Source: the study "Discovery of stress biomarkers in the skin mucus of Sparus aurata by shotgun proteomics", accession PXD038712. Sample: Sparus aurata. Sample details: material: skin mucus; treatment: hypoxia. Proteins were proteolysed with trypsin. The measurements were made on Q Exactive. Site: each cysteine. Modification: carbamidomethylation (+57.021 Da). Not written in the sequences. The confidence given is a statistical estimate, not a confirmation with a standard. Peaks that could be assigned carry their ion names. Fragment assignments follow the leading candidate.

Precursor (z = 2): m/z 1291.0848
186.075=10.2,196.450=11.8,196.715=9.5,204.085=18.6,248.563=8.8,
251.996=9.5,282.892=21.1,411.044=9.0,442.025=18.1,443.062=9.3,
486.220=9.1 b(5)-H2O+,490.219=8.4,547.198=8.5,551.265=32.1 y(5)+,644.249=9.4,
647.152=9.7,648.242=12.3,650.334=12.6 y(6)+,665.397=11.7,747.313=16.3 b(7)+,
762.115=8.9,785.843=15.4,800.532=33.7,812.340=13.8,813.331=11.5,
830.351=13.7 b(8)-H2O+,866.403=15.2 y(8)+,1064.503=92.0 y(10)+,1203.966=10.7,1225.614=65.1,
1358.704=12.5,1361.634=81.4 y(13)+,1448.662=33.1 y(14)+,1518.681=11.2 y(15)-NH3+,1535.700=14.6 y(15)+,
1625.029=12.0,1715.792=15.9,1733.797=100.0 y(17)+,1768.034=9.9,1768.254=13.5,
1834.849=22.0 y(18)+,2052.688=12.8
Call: VTTDSNETPTSSPAEPTSEVSTESK
Reliability: fairly confident, 90%
Formula: C104H169N27O49
Share of listed intensity explained: 52%
Protein: Protein FAM83H-like (fam83ha, A0A671XJY7)
Taxon: Sparus aurata
Observed mass: 2580.155 Da
Stretches of unproven order: V1-E7, P9-T10, P13-E15, P16-T17, S18-E19, S21-K25